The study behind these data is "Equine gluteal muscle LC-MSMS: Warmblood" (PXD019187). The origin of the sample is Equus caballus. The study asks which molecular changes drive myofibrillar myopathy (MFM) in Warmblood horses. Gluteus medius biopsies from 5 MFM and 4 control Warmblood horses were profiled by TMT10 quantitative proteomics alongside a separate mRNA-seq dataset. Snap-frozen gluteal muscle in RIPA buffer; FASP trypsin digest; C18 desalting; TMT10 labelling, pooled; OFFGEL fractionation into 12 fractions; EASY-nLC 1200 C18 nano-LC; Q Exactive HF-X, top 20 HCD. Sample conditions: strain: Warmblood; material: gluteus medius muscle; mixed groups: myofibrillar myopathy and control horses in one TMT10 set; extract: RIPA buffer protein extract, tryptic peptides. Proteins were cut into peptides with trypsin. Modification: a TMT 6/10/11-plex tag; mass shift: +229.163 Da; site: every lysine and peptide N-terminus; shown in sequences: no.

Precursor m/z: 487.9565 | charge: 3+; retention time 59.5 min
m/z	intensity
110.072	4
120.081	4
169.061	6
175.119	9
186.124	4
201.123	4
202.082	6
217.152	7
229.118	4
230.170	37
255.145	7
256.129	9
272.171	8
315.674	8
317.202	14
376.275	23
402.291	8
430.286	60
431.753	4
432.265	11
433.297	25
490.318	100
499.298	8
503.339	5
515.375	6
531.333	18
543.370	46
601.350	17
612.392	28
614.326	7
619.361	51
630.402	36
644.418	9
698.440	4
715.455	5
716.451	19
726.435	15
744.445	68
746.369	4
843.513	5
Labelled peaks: 376.275 y1; 433.297 y2; 217.152 y2^2+; 490.318 y3; 619.361 y4; 317.202 b1; 430.286 b2; 543.370 b3; 630.402 b4; 744.445 b5; 843.513 b6; 601.350 y4-18; 612.392 b4-18; 726.435 b5-18; 402.291 a2; 515.375 a3; 716.451 a5; 201.123 int(LS); 202.082 int(SN); 229.118 int(VE); 230.170 cleaved tag
Ranked matches:
#1 SLLSNVEGGK 99%
PTMs: only the fixed ones
Formula: C58[13C]8H114N14[15N]2O20
Theoretical neutral mass: 1460.8604 Da
Explained intensity: 81%
Bonds covered: 9 of 9
Likely also present: TTVLAMDQVPR [z=3] - 175.119 y1; 272.171 y2; 432.265 b2; 499.298 y4; 531.333 b3; 614.326 y5; 644.418 b4; 715.455 b5